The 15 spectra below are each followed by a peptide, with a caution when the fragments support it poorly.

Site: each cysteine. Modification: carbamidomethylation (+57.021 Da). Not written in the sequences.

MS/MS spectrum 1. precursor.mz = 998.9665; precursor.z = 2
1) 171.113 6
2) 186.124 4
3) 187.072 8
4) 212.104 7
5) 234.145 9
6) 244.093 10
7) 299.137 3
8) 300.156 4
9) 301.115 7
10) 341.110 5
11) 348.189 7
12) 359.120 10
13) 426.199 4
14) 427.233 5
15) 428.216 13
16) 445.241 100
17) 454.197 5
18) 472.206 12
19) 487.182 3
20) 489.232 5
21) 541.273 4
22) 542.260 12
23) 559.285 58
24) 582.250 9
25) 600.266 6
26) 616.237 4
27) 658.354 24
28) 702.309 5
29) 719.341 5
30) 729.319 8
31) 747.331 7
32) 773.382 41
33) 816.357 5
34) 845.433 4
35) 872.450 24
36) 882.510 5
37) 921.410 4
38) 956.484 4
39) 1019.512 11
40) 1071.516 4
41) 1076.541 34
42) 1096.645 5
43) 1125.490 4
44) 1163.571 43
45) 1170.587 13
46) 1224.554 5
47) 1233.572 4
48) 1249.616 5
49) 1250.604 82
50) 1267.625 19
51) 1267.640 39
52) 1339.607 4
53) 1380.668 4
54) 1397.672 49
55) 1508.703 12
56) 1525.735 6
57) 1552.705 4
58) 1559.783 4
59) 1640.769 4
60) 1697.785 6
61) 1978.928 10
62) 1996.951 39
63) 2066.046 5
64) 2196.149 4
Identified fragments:
b2 171.11
internal GE 187.07
internal NP 212.10
y2 234.15
internal DQ 244.09
internal PNS 299.14
b3 300.16
internal GDQ 301.12
y3 348.19
internal GEGD 359.12
internal DVNP 426.20
y4-H2O 427.23
y4-NH3 428.22
y4 445.24
b5-H2O 454.20
b5 472.21
y5-H2O 541.27
y5-NH3 542.26
y5 559.29
b6-H2O 582.25
b6 600.27
y6 658.35
a7 719.34
b7-H2O 729.32
b7 747.33
y7 773.38
b8-H2O 816.36
y8 872.45
y9 1019.51
y10 1076.54
b11 1125.49
y11 1163.57
b12 1224.55
y12-NH3 1233.57
y12 1250.60
y13 1397.67
y14-NH3 1508.70
y14 1525.74
b15 1552.71
y15 1640.77
y16 1697.79
Proposed peptide: IGEGDQFSSGFVDVNPNSK
Match confidence: secure
Close rivals: none close
Chemical formula: C86H129N23O32 | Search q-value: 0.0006

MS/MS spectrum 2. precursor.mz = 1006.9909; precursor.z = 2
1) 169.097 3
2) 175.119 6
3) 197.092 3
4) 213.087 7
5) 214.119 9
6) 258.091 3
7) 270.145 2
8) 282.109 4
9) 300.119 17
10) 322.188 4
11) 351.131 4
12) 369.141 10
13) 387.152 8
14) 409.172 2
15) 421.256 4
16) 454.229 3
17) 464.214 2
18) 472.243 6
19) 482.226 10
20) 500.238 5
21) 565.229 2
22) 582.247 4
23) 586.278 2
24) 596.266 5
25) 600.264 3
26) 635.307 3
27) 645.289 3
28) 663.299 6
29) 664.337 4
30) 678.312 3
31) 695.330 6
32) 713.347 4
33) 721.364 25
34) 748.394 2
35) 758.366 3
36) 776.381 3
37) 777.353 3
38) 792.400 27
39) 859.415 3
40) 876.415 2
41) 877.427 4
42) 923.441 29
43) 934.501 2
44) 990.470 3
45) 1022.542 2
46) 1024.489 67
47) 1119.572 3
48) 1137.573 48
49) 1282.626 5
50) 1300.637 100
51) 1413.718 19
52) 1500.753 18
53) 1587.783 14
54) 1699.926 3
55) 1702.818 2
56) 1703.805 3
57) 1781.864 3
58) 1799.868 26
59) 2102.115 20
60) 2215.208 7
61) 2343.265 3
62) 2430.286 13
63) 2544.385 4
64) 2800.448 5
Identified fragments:
y1 175.12
b2-NH3 197.09
internal PD 213.09
b2 214.12
internal PDS-H2O 282.11
internal PDS 300.12
y2 322.19
internal PDSS 387.15
b4-NH3 409.17
y3 421.26
internal PDSSI 500.24
b6-H2O 582.25
b6 600.26
internal PDSSIY 663.30
y5 664.34
b7-H2O 695.33
b7 713.35
y6 721.36
y7 792.40
b8 876.42
y8 923.44
y9 1024.49
y10-H2O 1119.57
y10 1137.57
y11-H2O 1282.63
y11 1300.64
y12 1413.72
y13 1500.75
y14 1587.78
y15 1702.82
y16-H2O 1781.86
y16 1799.87
Proposed peptide: VNPDSSIYLTMAGNEVFR
Match confidence: secure
Close rivals: none close
Chemical formula: C88H137N23O29S | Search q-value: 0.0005 | Organism: Enterobacter cloacae

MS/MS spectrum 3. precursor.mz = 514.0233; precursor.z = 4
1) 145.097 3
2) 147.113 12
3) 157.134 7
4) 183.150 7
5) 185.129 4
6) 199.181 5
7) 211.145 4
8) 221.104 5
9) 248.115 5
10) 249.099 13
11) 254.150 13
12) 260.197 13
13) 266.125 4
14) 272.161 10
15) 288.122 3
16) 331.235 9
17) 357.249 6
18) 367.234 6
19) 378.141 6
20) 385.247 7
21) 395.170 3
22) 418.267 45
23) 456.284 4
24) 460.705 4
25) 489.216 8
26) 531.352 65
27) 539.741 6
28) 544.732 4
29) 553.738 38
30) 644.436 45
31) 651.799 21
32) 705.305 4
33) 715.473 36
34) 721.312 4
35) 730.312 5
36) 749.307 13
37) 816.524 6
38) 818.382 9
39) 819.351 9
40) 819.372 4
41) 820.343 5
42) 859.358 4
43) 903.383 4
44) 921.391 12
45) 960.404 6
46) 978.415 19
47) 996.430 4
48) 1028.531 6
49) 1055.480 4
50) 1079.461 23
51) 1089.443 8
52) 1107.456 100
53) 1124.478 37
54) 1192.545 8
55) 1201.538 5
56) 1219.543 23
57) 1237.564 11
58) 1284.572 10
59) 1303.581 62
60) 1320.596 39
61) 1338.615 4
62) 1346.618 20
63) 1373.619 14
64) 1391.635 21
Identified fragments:
y1 147.11
internal AL-CO 157.13
internal AL 185.13
b2-H2O 248.12
b2-NH3 249.10
internal LSA-H2O 254.15
y2 260.20
b2 266.13
internal LSA 272.16
internal TGE 288.12
y3 331.24
b3-NH3 378.14
internal ALLS 385.25
b3 395.17
y4 418.27
b8-H2O++ 460.71
b9-H2O++ 489.22
y5 531.35
b10-H2O++ 553.74
y6 644.44
y7 715.47
b6-NH3 749.31
y8 816.52
b7-H2O 819.35
b7-NH3 820.34
b8-NH3 921.39
b9-NH3 978.42
b10-NH3 1107.46
b10 1124.48
b11-H2O 1219.54
b11 1237.56
b12-H2O 1320.60
b12 1338.62
b13-H2O 1391.64
Proposed peptide: QHEFSHATGELTALLSAIK
Match confidence: secure
Close rivals: none close
Chemical formula: C91H145N25O29 | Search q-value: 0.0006

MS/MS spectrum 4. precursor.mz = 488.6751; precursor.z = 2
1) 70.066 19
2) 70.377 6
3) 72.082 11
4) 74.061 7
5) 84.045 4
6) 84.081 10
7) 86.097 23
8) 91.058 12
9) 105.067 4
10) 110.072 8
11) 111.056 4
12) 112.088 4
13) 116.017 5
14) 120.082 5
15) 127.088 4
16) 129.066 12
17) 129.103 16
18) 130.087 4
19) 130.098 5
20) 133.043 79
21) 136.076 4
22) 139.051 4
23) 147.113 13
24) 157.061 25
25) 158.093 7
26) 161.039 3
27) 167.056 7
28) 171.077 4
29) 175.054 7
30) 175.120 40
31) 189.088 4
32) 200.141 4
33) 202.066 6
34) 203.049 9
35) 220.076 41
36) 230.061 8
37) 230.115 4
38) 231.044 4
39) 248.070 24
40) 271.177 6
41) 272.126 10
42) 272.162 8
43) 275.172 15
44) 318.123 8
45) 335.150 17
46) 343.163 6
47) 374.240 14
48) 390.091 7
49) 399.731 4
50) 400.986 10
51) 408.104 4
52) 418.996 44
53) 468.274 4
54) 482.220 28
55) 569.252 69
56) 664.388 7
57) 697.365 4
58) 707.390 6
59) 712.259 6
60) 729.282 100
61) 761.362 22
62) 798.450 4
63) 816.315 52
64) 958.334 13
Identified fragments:
immonium R-NH3 112.09
immonium F 120.08
a1 133.04
y1-NH3 158.09
y1 175.12
a2 220.08
b2-H2O 230.06
b2 248.07
y2-NH3 318.12
y2 335.15
b3-H2O 390.09
b3 408.10
y3 482.22
y4 569.25
y5-NH3 712.26
y5 729.28
y6 816.32
Proposed peptide: CSCSFCR
Match confidence: secure
Close rivals: none close
Chemical formula: C36H57N13O13S3 | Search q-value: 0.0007

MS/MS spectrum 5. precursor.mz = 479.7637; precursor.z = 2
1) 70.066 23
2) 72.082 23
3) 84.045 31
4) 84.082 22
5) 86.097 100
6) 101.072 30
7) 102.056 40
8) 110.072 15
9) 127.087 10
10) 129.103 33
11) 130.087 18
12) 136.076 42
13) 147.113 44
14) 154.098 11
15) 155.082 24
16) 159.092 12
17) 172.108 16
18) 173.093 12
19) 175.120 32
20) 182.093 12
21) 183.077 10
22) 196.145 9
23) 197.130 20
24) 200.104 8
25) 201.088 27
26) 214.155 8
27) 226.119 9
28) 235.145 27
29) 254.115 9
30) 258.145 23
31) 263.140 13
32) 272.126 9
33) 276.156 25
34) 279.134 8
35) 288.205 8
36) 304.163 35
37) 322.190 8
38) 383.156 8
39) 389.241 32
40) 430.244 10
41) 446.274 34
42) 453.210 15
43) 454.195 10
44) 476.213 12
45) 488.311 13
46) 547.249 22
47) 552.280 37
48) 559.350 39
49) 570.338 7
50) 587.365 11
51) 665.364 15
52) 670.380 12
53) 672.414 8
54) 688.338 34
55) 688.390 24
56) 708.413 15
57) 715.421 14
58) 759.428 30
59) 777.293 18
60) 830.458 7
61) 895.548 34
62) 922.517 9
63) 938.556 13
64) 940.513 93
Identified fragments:
immonium V 72.08
immonium E-H2O 84.05
immonium K-NH3 84.08
immonium L/I 86.10
a1 101.07
immonium E 102.06
y1-H2O 129.10
y1-NH3 130.09
y1 147.11
a2 172.11
internal AE-CO 173.09
b2-H2O 182.09
b2-NH3 183.08
b2 200.10
internal AE 201.09
b3-NH3 254.12
y2-H2O 258.15
internal AAE 272.13
y2 276.16
b4-NH3 383.16
y3 389.24
b5-H2O 453.21
b5-NH3 454.20
y4 488.31
b6-H2O 552.28
y5 559.35
b7-H2O 665.36
y6-H2O 670.38
y6 688.39
y7 759.43
y8 830.46
Proposed peptide: QAAEAVLEK
Match confidence: secure
Close rivals: none close
Chemical formula: C41H71N11O15 | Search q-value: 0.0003 | Organism: Enterobacter cloacae

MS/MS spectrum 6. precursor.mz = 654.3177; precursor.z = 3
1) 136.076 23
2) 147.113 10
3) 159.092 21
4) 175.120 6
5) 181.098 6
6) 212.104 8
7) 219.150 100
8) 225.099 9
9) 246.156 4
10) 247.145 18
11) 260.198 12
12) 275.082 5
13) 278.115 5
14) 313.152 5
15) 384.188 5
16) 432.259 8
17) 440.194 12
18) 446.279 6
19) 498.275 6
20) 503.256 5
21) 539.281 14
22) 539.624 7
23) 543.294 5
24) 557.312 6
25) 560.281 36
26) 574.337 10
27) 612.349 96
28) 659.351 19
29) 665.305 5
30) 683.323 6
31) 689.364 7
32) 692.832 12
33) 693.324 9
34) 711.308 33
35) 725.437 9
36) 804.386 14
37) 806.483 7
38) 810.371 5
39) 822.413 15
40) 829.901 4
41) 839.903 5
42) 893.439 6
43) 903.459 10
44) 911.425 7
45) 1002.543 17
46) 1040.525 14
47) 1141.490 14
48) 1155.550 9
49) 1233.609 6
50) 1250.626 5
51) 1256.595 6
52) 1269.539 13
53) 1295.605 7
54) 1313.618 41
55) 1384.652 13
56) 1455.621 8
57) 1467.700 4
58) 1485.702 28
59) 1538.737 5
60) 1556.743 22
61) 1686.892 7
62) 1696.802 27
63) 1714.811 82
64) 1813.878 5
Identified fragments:
y1 147.11
immonium W 159.09
a2 219.15
b2 247.15
y2 260.20
y3 446.28
y4-NH3 557.31
y4 574.34
y5 689.36
y12++ 692.83
y6 804.39
y7 903.46
y8 1040.53
y9 1155.55
y10 1256.60
y11-H2O 1295.61
y11 1313.62
y12 1384.65
y13-H2O 1467.70
y13 1485.70
y14-H2O 1538.74
y14 1556.74
y16-H2O 1696.80
y16 1714.81
y17 1813.88
Proposed peptide: FVGTATAGTDHVDDQWLK
Match confidence: secure
Close rivals: none close
Chemical formula: C87H129N23O29 | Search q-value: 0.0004 | Organism: Enterobacter cloacae

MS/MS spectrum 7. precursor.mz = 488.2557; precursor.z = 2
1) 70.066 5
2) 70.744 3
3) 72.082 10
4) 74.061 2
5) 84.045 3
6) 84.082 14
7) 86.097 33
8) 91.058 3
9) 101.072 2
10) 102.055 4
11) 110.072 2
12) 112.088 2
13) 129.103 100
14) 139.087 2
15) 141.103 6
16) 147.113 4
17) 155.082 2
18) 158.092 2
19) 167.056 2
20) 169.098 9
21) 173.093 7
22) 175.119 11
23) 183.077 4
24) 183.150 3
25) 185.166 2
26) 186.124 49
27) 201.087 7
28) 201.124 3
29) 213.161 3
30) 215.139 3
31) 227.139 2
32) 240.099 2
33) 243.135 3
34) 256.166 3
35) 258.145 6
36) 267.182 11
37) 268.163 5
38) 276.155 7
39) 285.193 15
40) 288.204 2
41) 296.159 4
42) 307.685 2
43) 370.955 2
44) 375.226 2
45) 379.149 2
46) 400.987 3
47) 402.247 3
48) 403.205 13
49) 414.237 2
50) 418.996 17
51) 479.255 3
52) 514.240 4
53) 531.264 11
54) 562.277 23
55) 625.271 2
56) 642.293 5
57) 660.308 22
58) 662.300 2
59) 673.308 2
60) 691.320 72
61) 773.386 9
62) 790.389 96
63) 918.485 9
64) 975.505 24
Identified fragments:
immonium V 72.08
immonium E-H2O 84.05
immonium K-NH3 84.08
immonium L/I 86.10
immonium E 102.06
immonium R-NH3 112.09
y1-NH3 158.09
b2-NH3 169.10
y1 175.12
b2 186.12
b3-H2O 267.18
b3-NH3 268.16
b3 285.19
y2 288.20
y3 402.25
b4 414.24
parent-H2O++ 479.26
y4 562.28
y5-H2O 673.31
y5 691.32
y6 790.39
y7 918.49
parent 975.51
Proposed peptide: GKVECNLR
Match confidence: secure
Close rivals: none close
Chemical formula: C39H70N14O13S | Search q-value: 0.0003

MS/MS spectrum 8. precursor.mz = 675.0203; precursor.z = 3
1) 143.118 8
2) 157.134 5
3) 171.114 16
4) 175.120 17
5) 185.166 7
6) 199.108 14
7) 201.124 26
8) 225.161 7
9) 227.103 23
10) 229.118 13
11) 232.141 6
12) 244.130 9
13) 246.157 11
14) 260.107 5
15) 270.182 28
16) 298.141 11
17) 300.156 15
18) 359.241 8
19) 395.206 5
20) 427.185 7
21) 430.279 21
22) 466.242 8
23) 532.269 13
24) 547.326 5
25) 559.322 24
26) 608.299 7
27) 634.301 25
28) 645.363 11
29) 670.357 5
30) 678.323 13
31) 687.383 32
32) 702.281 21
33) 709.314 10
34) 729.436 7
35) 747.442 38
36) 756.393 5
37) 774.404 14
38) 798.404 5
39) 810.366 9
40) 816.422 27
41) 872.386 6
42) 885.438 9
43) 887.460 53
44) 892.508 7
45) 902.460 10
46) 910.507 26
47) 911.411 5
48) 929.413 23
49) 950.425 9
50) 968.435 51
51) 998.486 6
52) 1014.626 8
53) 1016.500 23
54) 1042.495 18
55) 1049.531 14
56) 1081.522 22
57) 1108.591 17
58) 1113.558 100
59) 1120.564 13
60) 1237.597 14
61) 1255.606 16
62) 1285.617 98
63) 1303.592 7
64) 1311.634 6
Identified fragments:
y1 175.12
y2 246.16
internal PEA 298.14
y3 359.24
internal PEAE 427.19
y4 430.28
b5 547.33
y5 559.32
y6-NH3 670.36
y6 687.38
b7-H2O 729.44
b7 747.44
y7 816.42
y8 887.46
b8 910.51
y9-H2O 998.49
y9 1016.50
y10 1113.56
Proposed peptide: KATFVSLYPEAEQEAIAR
Match confidence: secure
Close rivals: none close
Chemical formula: C91H143N23O29 | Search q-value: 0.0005 | Organism: Enterobacter cloacae

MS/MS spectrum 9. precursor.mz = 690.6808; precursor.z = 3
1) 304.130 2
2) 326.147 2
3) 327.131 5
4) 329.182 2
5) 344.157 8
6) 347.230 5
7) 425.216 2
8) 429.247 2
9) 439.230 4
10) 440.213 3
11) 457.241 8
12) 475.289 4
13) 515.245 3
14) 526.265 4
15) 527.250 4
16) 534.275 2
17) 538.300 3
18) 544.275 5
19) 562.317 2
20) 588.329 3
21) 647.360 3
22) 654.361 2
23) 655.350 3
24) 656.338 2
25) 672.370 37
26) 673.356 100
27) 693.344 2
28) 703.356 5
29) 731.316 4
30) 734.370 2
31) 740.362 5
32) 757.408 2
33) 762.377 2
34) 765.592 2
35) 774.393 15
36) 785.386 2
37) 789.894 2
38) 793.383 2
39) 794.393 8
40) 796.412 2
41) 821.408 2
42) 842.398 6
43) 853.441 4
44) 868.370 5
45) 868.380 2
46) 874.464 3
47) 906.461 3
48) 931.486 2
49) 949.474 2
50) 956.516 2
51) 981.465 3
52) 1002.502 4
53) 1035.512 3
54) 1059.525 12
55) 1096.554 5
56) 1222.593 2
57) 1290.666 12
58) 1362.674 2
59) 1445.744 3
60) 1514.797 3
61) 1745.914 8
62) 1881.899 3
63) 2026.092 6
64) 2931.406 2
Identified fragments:
y8++ 439.23
y6-H2O 655.35
y6-NH3 656.34
y6 673.36
y14-H2O++ 740.36
b10 1035.51
Proposed peptide: LEASTAFPFASAGFDGNVLR
Match confidence: uncertain
Close rivals: none close

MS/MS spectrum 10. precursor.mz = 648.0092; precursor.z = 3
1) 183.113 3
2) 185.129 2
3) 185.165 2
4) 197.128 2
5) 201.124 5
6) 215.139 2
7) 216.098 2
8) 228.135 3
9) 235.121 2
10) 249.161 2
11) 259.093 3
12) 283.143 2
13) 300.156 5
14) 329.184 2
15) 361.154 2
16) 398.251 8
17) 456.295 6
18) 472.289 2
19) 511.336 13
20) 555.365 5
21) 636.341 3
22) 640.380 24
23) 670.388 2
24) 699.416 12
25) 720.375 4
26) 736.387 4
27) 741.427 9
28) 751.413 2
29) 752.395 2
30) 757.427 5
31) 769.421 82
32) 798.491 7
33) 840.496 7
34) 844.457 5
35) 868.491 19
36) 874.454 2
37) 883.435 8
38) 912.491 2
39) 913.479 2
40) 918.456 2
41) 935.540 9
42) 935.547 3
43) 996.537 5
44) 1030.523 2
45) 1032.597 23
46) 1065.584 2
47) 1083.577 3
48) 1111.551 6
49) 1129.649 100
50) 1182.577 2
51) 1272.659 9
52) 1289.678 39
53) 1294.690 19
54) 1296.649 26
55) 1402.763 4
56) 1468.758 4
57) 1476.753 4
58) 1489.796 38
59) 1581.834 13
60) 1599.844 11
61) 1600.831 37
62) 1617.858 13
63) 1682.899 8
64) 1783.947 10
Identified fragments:
y4 456.30
y5 555.37
y6 670.39
y7 757.43
y8 844.46
b9 912.49
y9 1030.52
y13 1468.76
y14 1581.83
y15 1682.90
y16 1783.95
Proposed peptide: GTTTLRPGQWSSDVPAIR
Match confidence: probable
Close rivals: none close
Chemical formula: C84H136N26O27 | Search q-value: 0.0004

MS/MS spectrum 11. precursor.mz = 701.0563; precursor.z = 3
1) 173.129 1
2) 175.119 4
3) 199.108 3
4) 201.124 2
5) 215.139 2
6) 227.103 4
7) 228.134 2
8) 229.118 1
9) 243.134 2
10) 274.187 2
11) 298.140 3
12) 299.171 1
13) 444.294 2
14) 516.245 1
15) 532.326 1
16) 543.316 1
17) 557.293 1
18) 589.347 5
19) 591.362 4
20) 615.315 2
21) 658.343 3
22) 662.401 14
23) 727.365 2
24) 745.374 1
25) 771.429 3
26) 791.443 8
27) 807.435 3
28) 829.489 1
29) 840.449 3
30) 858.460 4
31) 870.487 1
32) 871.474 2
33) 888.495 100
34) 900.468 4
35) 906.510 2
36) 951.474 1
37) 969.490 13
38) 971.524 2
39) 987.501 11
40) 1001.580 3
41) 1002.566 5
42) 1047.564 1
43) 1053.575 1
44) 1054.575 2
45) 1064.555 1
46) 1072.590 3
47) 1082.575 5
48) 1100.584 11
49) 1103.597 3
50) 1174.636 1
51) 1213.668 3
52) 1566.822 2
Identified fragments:
internal SL-CO 173.13
y1 175.12
internal PE-CO 199.11
internal SL 201.12
a2 215.14
internal PE 227.10
b2 243.13
y2 274.19
internal PEA 298.14
y4 444.29
internal PEAFA 516.25
b5 557.29
y5 591.36
internal PEAFAV 615.32
b6 658.34
y6 662.40
b7 771.43
y7 791.44
y8-H2O 870.49
y8-NH3 871.47
y8 888.50
b8 900.47
b9-H2O 969.49
b9 987.50
y9 1001.58
a10 1072.59
b10-H2O 1082.58
b10 1100.58
b11 1213.67
Proposed peptide: LEKGETLESLIPEAFAVVR
Match confidence: secure
Close rivals: none close
Chemical formula: C95H157N23O30 | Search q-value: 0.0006

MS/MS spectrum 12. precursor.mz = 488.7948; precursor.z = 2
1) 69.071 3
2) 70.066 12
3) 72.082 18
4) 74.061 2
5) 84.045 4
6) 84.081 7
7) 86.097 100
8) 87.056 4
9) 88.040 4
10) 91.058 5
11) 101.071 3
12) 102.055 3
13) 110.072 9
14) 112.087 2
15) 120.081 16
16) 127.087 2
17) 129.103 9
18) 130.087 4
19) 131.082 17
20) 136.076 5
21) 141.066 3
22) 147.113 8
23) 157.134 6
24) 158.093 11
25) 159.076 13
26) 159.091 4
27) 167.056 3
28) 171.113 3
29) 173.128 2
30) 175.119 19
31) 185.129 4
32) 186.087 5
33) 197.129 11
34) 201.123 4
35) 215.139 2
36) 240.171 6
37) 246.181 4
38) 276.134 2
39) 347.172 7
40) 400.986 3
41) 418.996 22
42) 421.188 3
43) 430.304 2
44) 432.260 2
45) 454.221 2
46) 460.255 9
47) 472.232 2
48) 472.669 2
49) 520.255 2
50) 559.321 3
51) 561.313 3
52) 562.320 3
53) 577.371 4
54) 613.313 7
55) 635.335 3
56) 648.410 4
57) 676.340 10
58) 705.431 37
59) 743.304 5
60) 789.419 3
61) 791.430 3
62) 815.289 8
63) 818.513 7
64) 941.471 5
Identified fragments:
immonium V 72.08
immonium K-NH3 84.08
immonium L/I 86.10
immonium F 120.08
y1-H2O 129.10
y1-NH3 130.09
a2 131.08
b2-H2O 141.07
y1 147.11
internal AI-CO 157.13
b2 159.08
internal IG 171.11
internal AI 185.13
y2 246.18
internal GAF 276.13
internal GAFA 347.17
y4 430.30
y5 577.37
y6 648.41
y7 705.43
y8 818.51
Proposed peptide: SAIGAFALVK
Match confidence: secure
Close rivals: none close
Chemical formula: C46H77N11O12 | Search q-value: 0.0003

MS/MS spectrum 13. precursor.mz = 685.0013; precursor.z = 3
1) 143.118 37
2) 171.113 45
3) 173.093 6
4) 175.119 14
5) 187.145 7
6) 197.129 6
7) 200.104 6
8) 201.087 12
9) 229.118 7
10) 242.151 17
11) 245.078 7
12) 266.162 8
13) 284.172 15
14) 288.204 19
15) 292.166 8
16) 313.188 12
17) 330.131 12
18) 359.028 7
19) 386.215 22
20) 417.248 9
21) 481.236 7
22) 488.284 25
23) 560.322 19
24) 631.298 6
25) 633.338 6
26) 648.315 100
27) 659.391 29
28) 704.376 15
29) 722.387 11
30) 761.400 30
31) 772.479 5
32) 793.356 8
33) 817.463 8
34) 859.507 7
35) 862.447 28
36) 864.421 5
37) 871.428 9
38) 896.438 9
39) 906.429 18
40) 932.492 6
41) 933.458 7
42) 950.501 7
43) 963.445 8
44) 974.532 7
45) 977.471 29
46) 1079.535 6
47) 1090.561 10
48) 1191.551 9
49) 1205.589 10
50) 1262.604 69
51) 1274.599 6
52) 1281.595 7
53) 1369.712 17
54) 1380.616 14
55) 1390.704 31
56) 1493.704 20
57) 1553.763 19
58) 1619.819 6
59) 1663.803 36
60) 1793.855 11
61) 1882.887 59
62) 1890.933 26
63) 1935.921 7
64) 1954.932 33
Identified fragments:
a2 143.12
b2 171.11
internal AE-CO 173.09
y1 175.12
internal AE 201.09
internal DI 229.12
b3 242.15
y2 288.20
internal YK 292.17
internal AEE 330.13
y3 417.25
y4 488.28
y5 648.32
y6 761.40
y7 862.45
y15++ 906.43
b9 963.45
y8 977.47
y9 1090.56
b11 1191.55
y10 1205.59
y11 1262.60
b12-H2O 1274.60
y12 1390.70
y13 1553.76
y15-H2O 1793.86
y16 1882.89
y17-H2O 1935.92
Proposed peptide: VAAEEYKGDIDTLCAELR
Match confidence: secure
Close rivals: none close
Chemical formula: C87H141N23O32S | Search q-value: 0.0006 | Organism: Enterobacter cloacae

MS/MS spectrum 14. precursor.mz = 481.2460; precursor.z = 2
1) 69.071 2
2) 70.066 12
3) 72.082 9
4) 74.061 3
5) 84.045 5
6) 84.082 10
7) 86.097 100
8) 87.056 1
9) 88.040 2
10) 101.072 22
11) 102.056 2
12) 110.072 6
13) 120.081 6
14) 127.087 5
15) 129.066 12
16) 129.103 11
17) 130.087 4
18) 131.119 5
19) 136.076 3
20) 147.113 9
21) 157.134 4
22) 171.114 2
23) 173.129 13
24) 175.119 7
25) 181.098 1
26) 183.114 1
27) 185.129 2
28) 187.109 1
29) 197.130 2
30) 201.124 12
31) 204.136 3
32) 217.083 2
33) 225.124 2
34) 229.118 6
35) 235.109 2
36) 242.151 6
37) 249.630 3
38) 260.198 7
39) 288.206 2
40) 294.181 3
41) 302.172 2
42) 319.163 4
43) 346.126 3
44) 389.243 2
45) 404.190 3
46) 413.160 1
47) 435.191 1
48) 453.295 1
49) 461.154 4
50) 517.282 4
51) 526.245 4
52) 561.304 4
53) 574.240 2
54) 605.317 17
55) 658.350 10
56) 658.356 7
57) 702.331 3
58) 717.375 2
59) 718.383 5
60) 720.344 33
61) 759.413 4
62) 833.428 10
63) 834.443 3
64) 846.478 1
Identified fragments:
immonium E-H2O 84.05
immonium K-NH3 84.08
immonium L/I 86.10
immonium D 88.04
a2 101.07
immonium E 102.06
b2 129.07
y1-H2O 129.10
y1-NH3 130.09
y1 147.11
internal AL-CO 157.13
internal AL 185.13
internal LD-CO 201.12
internal SE 217.08
internal LD 229.12
b3 242.15
y2 260.20
internal SEE 346.13
y3 389.24
internal DSEE 461.15
y5 605.32
y6-H2O 702.33
y6 720.34
y7 833.43
Proposed peptide: GALDSEELK
Match confidence: secure
Close rivals: none close
Chemical formula: C40H68N10O17 | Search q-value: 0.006 | Organism: Enterobacter cloacae

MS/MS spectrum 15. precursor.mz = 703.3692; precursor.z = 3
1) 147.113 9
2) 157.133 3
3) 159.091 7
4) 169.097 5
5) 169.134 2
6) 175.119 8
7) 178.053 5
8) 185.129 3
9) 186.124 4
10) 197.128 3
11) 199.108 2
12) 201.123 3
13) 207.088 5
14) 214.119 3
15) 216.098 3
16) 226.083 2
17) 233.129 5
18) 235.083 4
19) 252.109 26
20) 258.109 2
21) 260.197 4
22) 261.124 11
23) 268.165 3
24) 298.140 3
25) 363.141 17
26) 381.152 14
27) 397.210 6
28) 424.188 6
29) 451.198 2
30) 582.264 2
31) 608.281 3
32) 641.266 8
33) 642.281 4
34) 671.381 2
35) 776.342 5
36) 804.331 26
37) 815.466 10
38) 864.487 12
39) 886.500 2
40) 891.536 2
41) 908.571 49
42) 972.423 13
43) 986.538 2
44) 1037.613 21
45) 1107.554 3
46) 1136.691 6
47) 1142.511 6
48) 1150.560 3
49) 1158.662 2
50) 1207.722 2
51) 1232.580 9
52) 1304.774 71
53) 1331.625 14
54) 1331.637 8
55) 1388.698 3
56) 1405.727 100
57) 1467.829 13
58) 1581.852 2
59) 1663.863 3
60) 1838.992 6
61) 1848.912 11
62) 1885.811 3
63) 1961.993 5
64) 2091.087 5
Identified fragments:
y1 147.11
internal AL-CO 157.13
internal PA 169.10
internal PV-CO 169.13
internal AL 185.13
internal PV 197.13
internal PY-CO 233.13
b2-NH3 235.08
b2 252.11
y2 260.20
internal PY 261.12
internal PAV 268.17
internal EPA 298.14
b3-H2O 363.14
b3 381.15
internal PAVE 397.21
internal PYY 424.19
b7++ 451.20
b5 641.27
a6 776.34
b6 804.33
y16++ 864.49
y9-NH3 891.54
y9 908.57
b8 972.42
y10 1037.61
y11 1136.69
y12 1207.72
y13 1304.77
y14 1467.83
y17-H2O 1838.99
b17 1848.91
b18 1961.99
Proposed peptide: HNEPYYPAVEPARPVGALK
Match confidence: secure
Close rivals: none close
Chemical formula: C97H146N26O27 | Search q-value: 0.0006 | Organism: Enterobacter cloacae

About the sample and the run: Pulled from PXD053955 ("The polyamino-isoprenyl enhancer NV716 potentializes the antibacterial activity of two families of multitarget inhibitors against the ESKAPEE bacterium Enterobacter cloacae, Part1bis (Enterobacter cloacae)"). The biological material was derived from Enterobacter cloacae. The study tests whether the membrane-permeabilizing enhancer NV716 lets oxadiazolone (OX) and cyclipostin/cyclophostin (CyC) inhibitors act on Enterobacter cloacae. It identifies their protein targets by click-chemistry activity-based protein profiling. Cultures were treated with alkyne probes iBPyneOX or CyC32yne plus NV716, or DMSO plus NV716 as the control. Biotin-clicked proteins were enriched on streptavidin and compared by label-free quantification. Protease: trypsin. For these measurements the instrument was Q Exactive Plus. Where isotope peaks gave a fragment's charge, it was converted to its singly charged m/z.